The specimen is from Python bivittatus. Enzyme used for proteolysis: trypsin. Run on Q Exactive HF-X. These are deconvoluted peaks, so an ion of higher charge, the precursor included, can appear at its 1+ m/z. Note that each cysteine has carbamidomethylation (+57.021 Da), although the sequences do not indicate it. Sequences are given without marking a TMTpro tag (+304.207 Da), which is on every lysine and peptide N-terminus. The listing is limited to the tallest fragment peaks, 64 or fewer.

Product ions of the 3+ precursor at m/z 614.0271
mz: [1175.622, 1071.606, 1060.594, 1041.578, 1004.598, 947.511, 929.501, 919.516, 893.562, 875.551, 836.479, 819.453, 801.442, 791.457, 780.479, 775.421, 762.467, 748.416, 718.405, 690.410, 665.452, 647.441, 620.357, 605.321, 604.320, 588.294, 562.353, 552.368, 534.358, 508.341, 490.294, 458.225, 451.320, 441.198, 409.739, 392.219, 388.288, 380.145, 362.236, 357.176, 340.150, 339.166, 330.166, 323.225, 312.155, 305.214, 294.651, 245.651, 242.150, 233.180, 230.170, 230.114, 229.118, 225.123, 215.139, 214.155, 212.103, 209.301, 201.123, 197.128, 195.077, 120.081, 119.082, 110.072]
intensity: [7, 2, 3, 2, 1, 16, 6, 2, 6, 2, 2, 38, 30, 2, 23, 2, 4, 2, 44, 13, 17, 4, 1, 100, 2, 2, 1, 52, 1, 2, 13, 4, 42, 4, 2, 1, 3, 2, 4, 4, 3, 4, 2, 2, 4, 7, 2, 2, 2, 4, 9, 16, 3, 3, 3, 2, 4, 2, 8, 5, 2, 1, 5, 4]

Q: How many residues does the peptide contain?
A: Number of residues: 11.

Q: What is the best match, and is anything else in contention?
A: {"GQDITQLDLTK": "confident, 99%"}

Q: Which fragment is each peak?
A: [(605.321, "b3"), (552.368, "y2"), (718.405, "b4"), (451.320, "y1"), (819.453, "b5"), (801.442, "b5-H2O"), (780.479, "y4"), (665.452, "y3"), (230.114, "internal TQ"), (947.511, "b6"), (490.294, "b2"), (690.410, "a4"), (201.123, "internal DI-CO"), (1175.622, "b8"), (305.214, "intact tag"), (929.501, "b6-H2O"), (893.562, "y5"), (197.128, "internal IT-H2O"), (357.176, "internal QDI"), (362.236, "b1"), (212.103, "internal TQ-H2O"), (458.225, "internal QDIT"), (312.155, "internal DIT-H2O"), (762.467, "y4-H2O"), (647.441, "y3-H2O"), (229.118, "internal DI"), (215.139, "internal IT"), (1060.594, "b7"), (588.294, "b3-NH3"), (919.516, "a6"), (330.166, "internal DIT"), (875.551, "y5-H2O"), (214.155, "internal QL-CO"), (791.457, "a5"), (242.150, "internal QL"), (534.358, "y2-H2O"), (1004.598, "y6-NH3")]

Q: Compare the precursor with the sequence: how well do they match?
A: Since the calculated m/z is 614.0272, the error works out to -0.2 ppm.

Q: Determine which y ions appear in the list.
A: y1, y2, y3, y4 and y5.

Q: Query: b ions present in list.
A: b1, b2, b3, b4, b5, b6, b7 and b8.